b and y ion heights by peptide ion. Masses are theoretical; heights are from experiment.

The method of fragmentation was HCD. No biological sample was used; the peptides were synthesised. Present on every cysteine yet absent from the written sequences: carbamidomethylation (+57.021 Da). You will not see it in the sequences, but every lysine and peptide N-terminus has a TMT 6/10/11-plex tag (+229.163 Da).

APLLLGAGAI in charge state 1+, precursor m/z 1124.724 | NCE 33
260.160 1 y(3)
301.207 67 b(1)
388.219 3 y(5)
398.260 9 b(2)
501.303 6 y(6)
511.344 55 b(3)
614.387 2 y(7)
624.428 100 b(4)
737.512 61 b(5)
794.534 40 b(6)
824.524 17 y(9)
865.571 31 b(7)
922.592 21 b(8)
993.629 15 b(9)

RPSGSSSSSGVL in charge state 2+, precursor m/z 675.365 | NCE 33
132.102 4 y(1)
231.170 6 y(2)
386.271 7 b(1)
401.224 2 b(6)++
444.740 2 b(7)++
488.256 5 b(8)++
531.773 14 b(9)++
560.283 90 b(10)++
609.817 100 b(11)++
801.442 2 b(6)
888.474 3 b(7)
964.458 3 y(11)
975.506 3 b(8)
1062.538 3 b(9)
1119.559 21 b(10)
1218.628 4 b(11)

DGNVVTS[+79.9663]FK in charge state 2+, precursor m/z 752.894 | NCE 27
345.197 76 b(1)
376.276 40 y(1)
402.219 8 b(2)
516.262 25 b(3)
523.344 100 y(2)
615.330 38 b(4)
690.343 10 y(3)
714.398 53 b(5)
791.390 9 y(4)
815.446 23 b(6)
890.459 7 y(5)
1160.591 15 y(8)

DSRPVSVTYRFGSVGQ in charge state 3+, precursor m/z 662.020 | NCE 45
147.076 42 y(1)
204.098 41 y(2)
294.669 20 b(3)++
343.195 4 b(4)++
345.197 100 b(1)
392.729 4 b(5)++
432.229 24 b(2)
436.245 13 b(6)++
485.780 8 b(7)++
536.303 26 b(8)++
588.330 7 b(3)
594.288 2 y(6)
617.835 8 b(9)++
750.389 4 y(7)
797.931 3 b(12)++
820.431 9 y(15)++
913.453 3 y(8)
1014.500 7 y(9)
1071.600 2 b(8)
1113.569 4 y(10)
1200.601 11 y(11)
1234.663 3 b(9)
1299.669 4 y(12)
1396.722 10 y(13)

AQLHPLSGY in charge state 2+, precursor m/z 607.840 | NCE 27
182.081 3 y(1)
239.103 1 y(2)
301.207 1 b(1)
326.135 5 y(3)
340.208 33 b(4)++
388.734 14 b(5)++
429.266 5 b(2)
439.219 2 y(4)
445.276 42 b(6)++
488.793 30 b(7)++
517.303 15 b(8)++
536.271 59 y(5)
542.350 25 b(3)
673.330 3 y(6)
679.409 100 b(4)
889.546 2 b(6)

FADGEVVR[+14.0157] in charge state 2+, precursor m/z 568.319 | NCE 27
189.135 100 y(1)
288.203 4 y(2)
377.239 26 b(1)
387.271 33 y(3)
448.276 10 b(2)
563.303 80 b(3)
573.336 81 y(5)
688.362 5 y(6)
749.367 23 b(5)
759.400 13 y(7)
848.435 22 b(6)
947.504 36 b(7)